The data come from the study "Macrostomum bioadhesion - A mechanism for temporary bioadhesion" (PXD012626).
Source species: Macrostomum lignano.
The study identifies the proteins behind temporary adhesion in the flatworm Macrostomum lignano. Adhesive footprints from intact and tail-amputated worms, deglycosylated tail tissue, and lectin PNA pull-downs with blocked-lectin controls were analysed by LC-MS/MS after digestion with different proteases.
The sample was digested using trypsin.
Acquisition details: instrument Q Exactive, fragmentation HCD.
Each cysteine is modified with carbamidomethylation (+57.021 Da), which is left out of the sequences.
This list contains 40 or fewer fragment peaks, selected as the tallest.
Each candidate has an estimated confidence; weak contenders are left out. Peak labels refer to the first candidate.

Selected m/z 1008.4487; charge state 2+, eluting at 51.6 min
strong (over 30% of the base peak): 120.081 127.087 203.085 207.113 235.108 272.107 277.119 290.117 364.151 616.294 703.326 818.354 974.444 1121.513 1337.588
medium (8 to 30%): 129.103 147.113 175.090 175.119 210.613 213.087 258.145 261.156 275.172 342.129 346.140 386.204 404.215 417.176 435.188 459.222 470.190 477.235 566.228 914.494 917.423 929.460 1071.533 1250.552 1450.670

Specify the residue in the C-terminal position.
Lysine, i.e. K.

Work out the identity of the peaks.
147.11 y1 | 275.17 y2 | 404.22 y3 | 616.29 y5 | 703.33 y6 | 818.35 y7 | 917.42 y8 | 974.44 y9 | 1121.51 y10 | 1250.55 y11 | 1337.59 y12 | 1450.67 y13 | 203.09 b2 | 290.12 b3 | 566.23 b5 | 129.10 y1-H2O | 258.15 y2-NH3 | 386.20 y3-H2O | 272.11 b3-H2O | 175.09 a2 | 207.11 int. SF-CO | 213.09 int. PD | 235.11 int. SF | 277.12 int. FE | 342.13 int. PDE | 346.14 int. SFE-H2O | 364.15 int. SFE | 470.19 int. PDEQ | 477.24 int. SFEL | 120.08 imm F

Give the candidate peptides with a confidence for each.
AMSFELSEFGVDSPDEQK
Confidence: near certain, 99%